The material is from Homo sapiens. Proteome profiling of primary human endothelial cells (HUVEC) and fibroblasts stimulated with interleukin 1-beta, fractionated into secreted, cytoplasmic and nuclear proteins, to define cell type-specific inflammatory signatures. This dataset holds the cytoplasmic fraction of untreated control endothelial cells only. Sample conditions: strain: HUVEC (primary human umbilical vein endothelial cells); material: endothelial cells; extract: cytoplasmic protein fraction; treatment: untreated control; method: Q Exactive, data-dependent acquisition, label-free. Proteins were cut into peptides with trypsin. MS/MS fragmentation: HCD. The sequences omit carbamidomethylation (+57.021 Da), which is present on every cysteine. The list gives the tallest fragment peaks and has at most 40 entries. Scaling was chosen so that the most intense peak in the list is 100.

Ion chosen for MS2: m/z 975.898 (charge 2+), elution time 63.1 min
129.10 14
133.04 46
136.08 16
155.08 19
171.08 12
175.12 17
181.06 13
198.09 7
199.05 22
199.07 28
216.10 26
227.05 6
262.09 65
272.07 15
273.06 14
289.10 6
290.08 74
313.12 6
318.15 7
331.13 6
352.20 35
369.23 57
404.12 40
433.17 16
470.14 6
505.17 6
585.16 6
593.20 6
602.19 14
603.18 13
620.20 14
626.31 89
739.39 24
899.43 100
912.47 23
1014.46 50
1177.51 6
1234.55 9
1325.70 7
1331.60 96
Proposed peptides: {"CENTDPGYN(deam)CLPCPPR": 0.99}
Molecular formula: C79H119N23O29S3
Cleavages seen: 12 of 15
Protein match: Thrombospondin-1 (THBS1, P07996)
Organism: Homo sapiens
Precursor neutral mass: 1949.781 Da
What each peak is: {"133.04": "a1", "136.08": "imm Y", "155.08": "int(PG)", "175.12": "y1", "198.09": "int(NT-18)", "216.10": "int(NT)", "262.09": "a2", "272.07": "b2-18", "290.08": "b2", "313.12": "int(NTD-18)", "318.15": "int(PGY)", "331.13": "int(NTD)", "352.20": "y3-17", "369.23": "y3", "404.12": "b3", "433.17": "int(DPGY)", "505.17": "b4", "602.19": "b5-18", "603.18": "b5-17", "620.20": "b5", "626.31": "y5", "739.39": "y6", "899.43": "y7", "1014.46": "y8", "1177.51": "y9", "1234.55": "y10", "1331.60": "y11"}